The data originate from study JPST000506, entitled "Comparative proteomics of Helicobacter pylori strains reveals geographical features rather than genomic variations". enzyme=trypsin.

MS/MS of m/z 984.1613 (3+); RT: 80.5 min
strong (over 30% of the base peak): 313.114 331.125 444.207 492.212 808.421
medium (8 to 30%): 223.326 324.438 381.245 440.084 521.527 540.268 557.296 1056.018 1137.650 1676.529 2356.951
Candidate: [Carbamidomethyl]-GSEILIDDNSEVNANSVISKPTTNTFK - very weak, 35%
Measured neutral mass: 2949.462 Da
Explained peaks:
b3	331.125
b4	444.207
y7	808.421
b3-H2O	313.114
b5	557.296